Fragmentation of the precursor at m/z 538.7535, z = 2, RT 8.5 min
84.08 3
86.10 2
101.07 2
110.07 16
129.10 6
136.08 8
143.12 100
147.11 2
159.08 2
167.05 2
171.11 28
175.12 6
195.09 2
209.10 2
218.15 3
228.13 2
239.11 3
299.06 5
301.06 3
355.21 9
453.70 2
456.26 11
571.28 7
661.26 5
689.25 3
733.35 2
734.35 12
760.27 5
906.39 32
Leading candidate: AVGDYDTHAK
Posterior probability: 0.99
Close rivals: n/a
Modified residues: none | Calculated monoisotopic mass: 1075.4934 Da | Precursor error: -0.9 ppm | Share of listed intensity explained: 86% | Bond coverage: 8 of 9 | Source protein: Dihydroorotase (pyrC, Q1D6L8) | Position in protein: 271-280 | Taxon: Myxococcus xanthus
Ions assigned:
a2+	143.12
y8+	906.39
b2+	171.11
H immonium	110.07
y6+	734.35
y4+	456.26
y3+	355.21
Y immonium	136.08
y5+	571.28
y1-H2O+	129.10
K-NH3 immonium	84.08
y2+	218.15
internal TH	239.11
y8++	453.70
internal HA	209.10
b3+	228.13
y1+	147.11

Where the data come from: Species sampled: Myxococcus xanthus DK 1622. Recorded for this sample: strain: DK1622 derivative. Proteolysis was carried out with trypsin. Data acquired on Q Exactive.